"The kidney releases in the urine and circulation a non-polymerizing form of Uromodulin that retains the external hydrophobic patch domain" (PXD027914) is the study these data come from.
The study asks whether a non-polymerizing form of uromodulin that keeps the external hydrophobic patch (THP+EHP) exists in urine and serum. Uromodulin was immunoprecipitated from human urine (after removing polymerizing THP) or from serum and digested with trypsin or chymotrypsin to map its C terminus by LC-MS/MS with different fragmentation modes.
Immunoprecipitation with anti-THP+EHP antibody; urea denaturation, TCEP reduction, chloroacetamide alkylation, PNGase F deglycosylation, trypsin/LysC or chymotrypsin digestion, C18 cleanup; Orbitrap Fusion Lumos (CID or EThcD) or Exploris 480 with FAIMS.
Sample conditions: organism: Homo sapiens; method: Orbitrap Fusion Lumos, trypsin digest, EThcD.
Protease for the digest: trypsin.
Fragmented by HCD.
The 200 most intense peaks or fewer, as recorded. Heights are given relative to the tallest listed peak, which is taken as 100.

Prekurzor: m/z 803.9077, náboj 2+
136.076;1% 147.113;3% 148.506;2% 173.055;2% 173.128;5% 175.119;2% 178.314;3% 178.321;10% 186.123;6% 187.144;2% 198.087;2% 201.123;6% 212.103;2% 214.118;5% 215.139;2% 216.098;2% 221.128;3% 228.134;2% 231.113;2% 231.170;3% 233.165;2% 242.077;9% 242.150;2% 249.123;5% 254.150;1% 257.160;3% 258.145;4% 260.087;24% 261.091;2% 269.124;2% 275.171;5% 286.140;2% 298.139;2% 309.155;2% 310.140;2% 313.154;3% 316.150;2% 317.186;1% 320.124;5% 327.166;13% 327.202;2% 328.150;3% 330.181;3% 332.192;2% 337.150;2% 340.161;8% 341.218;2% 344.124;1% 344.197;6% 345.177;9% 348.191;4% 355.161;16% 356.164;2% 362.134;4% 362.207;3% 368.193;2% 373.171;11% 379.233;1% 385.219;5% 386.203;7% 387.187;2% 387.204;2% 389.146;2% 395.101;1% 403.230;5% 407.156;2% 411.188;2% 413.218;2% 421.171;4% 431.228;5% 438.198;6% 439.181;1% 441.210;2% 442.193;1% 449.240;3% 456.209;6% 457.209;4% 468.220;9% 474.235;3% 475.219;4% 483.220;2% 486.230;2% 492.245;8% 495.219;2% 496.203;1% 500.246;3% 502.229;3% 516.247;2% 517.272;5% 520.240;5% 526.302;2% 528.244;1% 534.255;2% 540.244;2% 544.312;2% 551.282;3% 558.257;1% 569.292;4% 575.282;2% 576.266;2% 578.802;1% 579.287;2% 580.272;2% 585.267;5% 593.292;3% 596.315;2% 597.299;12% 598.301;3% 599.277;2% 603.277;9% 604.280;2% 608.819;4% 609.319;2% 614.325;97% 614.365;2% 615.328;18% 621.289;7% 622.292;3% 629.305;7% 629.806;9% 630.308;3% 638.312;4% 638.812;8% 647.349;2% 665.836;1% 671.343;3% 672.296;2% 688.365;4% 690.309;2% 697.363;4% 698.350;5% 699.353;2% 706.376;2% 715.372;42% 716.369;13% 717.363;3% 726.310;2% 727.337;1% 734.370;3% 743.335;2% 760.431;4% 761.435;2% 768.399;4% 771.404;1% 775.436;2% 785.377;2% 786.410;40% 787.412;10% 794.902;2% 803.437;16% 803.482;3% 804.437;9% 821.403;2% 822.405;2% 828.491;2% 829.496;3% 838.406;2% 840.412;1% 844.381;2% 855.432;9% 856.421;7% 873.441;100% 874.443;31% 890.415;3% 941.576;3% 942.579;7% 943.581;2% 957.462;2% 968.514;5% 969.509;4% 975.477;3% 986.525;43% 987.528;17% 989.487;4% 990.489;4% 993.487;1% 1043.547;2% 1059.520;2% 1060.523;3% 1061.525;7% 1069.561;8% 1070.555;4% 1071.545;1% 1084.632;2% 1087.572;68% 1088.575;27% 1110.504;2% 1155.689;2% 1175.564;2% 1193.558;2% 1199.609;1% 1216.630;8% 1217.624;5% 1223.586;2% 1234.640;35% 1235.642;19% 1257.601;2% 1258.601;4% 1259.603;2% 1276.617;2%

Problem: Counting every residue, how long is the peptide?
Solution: It contains 15 residues.

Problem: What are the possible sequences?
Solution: GDSLFTLSATPNQQK (prob. 0.99)

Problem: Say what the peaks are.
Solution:
| m/z | ion |
|---|---|
| 873.441 | y8 |
| 614.325 | y5 |
| 1087.572 | y10 |
| 986.525 | y9 |
| 715.372 | y6 |
| 786.410 | y7 |
| 1234.640 | y11 |
| 874.443 | y8 M+1 |
| 1088.575 | y10 M+1 |
| 260.087 | b3 |
| 1235.642 | y11 M+1 |
| 615.328 | y5 M+1 |
| 987.528 | y9 M+1 |
| 355.161 | b4-H2O |
| 597.299 | y5-NH3 |
| 373.171 | b4 |
| 787.412 | y7 M+1 |
| 345.177 | a4 |
| 603.277 | b6-H2O |
| 468.220 | internal PNQQ |
| 855.432 | y8-H2O |
| 242.077 | b3-H2O |
| 340.161 | internal PNQ |
| 1069.561 | y10-H2O |
| 1216.630 | y11-H2O |
| 492.245 | a5 |
| 386.203 | y3-NH3 |
| 621.289 | b6 |
| 856.421 | y8-NH3 |
| 201.123 | internal SL |
| 344.197 | internal LFT-H2O |
| 173.128 | internal SL-CO |
| 520.240 | b5 |
| 249.123 | internal FT |
| 1217.624 | y11-H2O M+1 |
| 517.272 | y4 |
| 275.171 | y2 |
| 403.230 | y3 |
| 968.514 | y9-H2O |
| 698.350 | y6-NH3 |
| 385.219 | y3-H2O |
| 608.819 | y11-H2O++ |
| 768.399 | y7-H2O |
| 258.145 | y2-NH3 |
| 697.363 | y6-H2O |
| 969.509 | y9-H2O M+1 |
| 348.191 | internal SLF |
| 362.207 | internal LFT |
| 147.113 | y1 |
| 257.160 | y2-H2O |
| 330.181 | internal SLF-H2O |
| 734.370 | b7 |
| 449.240 | internal SLFT |
| 593.292 | a6 |
| 622.292 | b6 M+1 |
| 502.229 | b5-H2O |
| 500.246 | y4-NH3 |
| 221.128 | internal FT-CO |
| 975.477 | b10-H2O |
| 598.301 | y5-NH3 M+1 |
| 356.164 | b4-H2O M+1 |
| 173.055 | b2 |
| 604.280 | b6-H2O M+1 |
| 699.353 | y6-NH3 M+1 |
| 316.150 | internal DSL |
| 298.139 | internal DSL-H2O |
| 187.144 | internal TL-CO |
| 387.204 | y3-NH3 M+1 |
| 215.139 | internal TL |
| 609.319 | y11-H2O++ M+1 |
| 231.113 | internal FT-H2O |
| 706.376 | a7 |
| 794.902 | p-H2O++ |
| 821.403 | b8 |
| 261.091 | b3 M+1 |
| 441.210 | internal TPNQ |
| 822.405 | b8 M+1 |
| 212.103 | internal PN |
| 993.487 | b10 |

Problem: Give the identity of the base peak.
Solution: It is y8 at m/z 873.441: the last 8 residues (SATPNQQK), charge 1+.

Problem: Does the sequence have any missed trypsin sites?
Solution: Missed cleavages: none.